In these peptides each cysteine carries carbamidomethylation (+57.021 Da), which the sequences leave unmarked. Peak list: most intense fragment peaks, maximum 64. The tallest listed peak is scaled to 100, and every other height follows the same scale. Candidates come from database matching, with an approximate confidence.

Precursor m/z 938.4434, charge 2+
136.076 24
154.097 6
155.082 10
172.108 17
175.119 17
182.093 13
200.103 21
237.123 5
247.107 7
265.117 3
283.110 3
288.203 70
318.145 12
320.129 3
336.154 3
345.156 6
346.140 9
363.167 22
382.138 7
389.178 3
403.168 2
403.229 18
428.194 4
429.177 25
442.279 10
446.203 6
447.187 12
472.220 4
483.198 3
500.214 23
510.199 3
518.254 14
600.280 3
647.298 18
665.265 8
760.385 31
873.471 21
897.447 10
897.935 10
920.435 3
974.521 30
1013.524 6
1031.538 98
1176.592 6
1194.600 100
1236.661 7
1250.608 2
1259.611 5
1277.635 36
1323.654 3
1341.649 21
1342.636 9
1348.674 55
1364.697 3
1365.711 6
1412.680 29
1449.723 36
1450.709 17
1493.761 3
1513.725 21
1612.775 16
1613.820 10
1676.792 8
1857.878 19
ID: QAYTAM[Oxidation]YGTLLEDDLR
Certainty: secure
Formula: C81H126N20O29S
Theoretical neutral mass: 1874.8720 Da
Error: +0.1 ppm
Bonds covered: 14 of 15
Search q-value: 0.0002
From protein: Annexin (LOC113504468, A0A7E5WPC2)
Location: 282-297
Organism: Trichoplusia ni
Measured neutral mass: 1874.872 Da
Order taken from the database: Q1-A2
Identified fragments: immonium Y = 136.08; a2 = 172.11; y1 = 175.12; b2-H2O = 182.09; b2 = 200.10; int. YT-CO = 237.12; int. YT-H2O = 247.11; int. YT = 265.12; y2 = 288.20; int. AYT-H2O = 318.15; int. TAM[Oxidation] = 320.13; int. AYT = 336.15; b3-H2O = 345.16; b3-NH3 = 346.14; b3 = 363.17; y3 = 403.23; b4-H2O = 446.20; b4-NH3 = 447.19; y4 = 518.25; y5 = 647.30; b6-NH3 = 665.27; y6 = 760.39; y7 = 873.47; y8 = 974.52; y9-H2O = 1013.52; y9 = 1031.54; y10-H2O = 1176.59; y10 = 1194.60; y11-CH4SO = 1277.64; y11 = 1341.65; y12-CH4SO = 1348.67; y12 = 1412.68; y13-CH4SO = 1449.72; y13 = 1513.73; y14 = 1676.79

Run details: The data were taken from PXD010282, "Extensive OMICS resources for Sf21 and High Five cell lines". Species in the dataset: Spodoptera frugiperda and Trichoplusia ni. Experimental condition: strain: High Five; material: cells; extract: tryptic peptides, high pH reversed-phase prefractionated; method: MaxQuant Andromeda peak list, HCD FTMS. The sample was digested using trypsin. Fragment peaks have been charge-reduced to 1+ wherever their charge could be determined.